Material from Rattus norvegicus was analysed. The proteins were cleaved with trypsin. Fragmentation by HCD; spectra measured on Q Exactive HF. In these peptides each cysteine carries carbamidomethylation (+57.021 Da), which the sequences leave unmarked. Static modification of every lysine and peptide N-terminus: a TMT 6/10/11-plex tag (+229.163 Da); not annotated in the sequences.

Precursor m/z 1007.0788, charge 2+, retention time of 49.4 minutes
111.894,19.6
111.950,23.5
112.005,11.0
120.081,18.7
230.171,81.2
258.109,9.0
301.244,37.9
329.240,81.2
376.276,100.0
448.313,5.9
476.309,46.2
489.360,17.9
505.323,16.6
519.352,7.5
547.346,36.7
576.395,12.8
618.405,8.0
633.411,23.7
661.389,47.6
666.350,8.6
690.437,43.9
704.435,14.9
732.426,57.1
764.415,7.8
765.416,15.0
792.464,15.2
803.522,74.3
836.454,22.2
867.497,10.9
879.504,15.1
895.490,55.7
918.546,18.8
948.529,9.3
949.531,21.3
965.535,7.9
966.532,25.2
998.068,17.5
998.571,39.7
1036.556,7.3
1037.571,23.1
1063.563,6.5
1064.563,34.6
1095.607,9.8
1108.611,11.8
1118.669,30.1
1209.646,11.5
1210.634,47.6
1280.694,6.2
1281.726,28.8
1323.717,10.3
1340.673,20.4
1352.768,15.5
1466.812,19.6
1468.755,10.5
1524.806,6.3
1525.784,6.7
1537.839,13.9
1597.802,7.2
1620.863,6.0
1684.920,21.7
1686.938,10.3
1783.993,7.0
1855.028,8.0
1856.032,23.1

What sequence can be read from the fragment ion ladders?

The precursor ion at m/z 1007.0788 carries charge 2+, so its neutral mass is 2012.143 Da.

The y series is read from the C-terminus and starts from water plus a proton (19.018):
y1 376.276: +357.258 = K(+229.16)
y2 489.360: +113.084 = L/I
y3 576.395: +87.035 = S
y4 633.411: +57.016 = G
y5 690.437: +57.026 = G
y6 803.522: +113.085 = L/I
y7 918.546: +115.024 = D
y9 1118.669: +200.123 = perhaps L/I + S, or T + V (order unknown)
y10 1281.726: +163.057 = Y
y11 1352.768: +71.042 = A
y12 1466.812: +114.044 = N
y13 1537.839: +71.027 = A
y14 1684.920: +147.081 = F
MH+ - last y ion: 328.23 = V with the terminal +229.16

The b series goes from the N-terminus, and its starting value is a proton (1.007):
b1 329.240: +328.233 = V with the terminal +229.16
b2 476.309: +147.069 = F
b3 547.346: +71.037 = A
b4 661.389: +114.043 = N
b5 732.426: +71.037 = A
b6 895.490: +163.064 = Y
b8 1095.607: +200.117 = perhaps L/I + S, or T + V (order unknown)
b9 1210.634: +115.027 = D
b10 1323.717: +113.083 = L/I
b(n) 1524.806: +201.089 = perhaps N + S (order unknown)
From: last b ion; to: whole peptide (MH+ - H2O); difference: 470.33 = perhaps K(+229.16) + L/I (order unknown)

The steps fix VFANAY[gap 200.117]DLGGSLK, where a mass stands for residues that they leave open. L is written for L/I.

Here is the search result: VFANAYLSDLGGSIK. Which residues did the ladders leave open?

The gap of 200.117 is LS, calculated 200.116.
Its calculated mass is 2012.135 Da, and the precursor gives 2012.143.

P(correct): 0.99
Peak assignments:
m/z 376.28: y1
m/z 230.17: tag ion
m/z 329.24: b1
m/z 803.52: y6
m/z 732.43: b5
m/z 895.49: b6
m/z 1210.63: b9
m/z 661.39: b4
m/z 476.31: b2
m/z 690.44: y5
m/z 998.57: p-NH3^2
m/z 301.24: a1
m/z 547.35: b3
m/z 1118.67: y9
m/z 1281.73: y10
m/z 633.41: y4
m/z 1684.92: y14
m/z 1466.81: y12
m/z 918.55: y7
m/z 120.08: imm F
m/z 489.36: y2
m/z 998.07: p-H2O^2
m/z 1352.77: y11
m/z 704.44: a5
m/z 1537.84: y13
m/z 576.40: y3
m/z 867.50: a6
m/z 1323.72: b10
m/z 1095.61: b8
m/z 519.35: a3
m/z 1524.81: b13
m/z 1620.86: b14-NH3
m/z 448.31: a2